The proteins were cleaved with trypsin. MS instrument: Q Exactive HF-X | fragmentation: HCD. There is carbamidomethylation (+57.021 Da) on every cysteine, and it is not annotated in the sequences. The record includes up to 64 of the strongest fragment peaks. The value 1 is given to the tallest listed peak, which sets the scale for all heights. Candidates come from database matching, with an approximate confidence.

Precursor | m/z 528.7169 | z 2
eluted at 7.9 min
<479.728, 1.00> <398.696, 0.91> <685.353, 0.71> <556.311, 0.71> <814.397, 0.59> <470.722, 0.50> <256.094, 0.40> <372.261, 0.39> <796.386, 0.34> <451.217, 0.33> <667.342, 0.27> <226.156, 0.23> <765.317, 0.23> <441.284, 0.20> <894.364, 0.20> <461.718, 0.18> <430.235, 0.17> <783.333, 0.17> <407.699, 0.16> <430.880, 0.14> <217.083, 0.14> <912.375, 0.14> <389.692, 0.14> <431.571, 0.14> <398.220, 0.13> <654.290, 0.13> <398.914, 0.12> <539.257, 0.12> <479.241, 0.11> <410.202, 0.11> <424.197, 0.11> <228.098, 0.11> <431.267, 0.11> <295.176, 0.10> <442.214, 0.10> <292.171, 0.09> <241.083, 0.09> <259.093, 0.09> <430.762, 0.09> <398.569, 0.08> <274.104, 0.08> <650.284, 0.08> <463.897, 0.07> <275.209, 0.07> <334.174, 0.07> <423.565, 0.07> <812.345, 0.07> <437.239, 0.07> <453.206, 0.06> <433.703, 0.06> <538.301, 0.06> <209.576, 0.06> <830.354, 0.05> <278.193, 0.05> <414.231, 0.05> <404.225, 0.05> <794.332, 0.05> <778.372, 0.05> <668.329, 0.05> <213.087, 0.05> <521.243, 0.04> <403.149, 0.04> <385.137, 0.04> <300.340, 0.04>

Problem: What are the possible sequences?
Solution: GSEEDS(ph)PKK
Estimated confidence: very strong
Not ruled out: none in contention

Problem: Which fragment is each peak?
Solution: 479.728 -> p-H3PO4(2+), 685.353 -> y6-H3PO4, 556.311 -> y5-H3PO4, 814.397 -> y7-H3PO4, 256.094 -> b3-H2O, 372.261 -> y3, 451.217 -> y8-H3PO4(2+), 226.156 -> int PK, 765.317 -> y6-H2O, 441.284 -> y4-H3PO4, 894.364 -> y7-H2O, 783.333 -> y6, 407.699 -> y7-H3PO4(2+), 217.083 -> int SE, 912.375 -> y7, 654.290 -> y5, 539.257 -> y4, 241.083 -> int EE-H2O, 259.093 -> int EE, 274.104 -> b3, 275.209 -> y2, 812.345 -> b8-H3PO4, 403.149 -> b4, 385.137 -> b4-H2O

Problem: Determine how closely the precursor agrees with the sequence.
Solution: Calc. m/z 528.7159, error +1.9 ppm.

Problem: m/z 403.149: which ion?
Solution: At m/z 403.149 the ion is b4, which denotes the first 4 residues (GSEE), charge 1+.

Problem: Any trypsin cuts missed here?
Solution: The peptide has 1, after K8.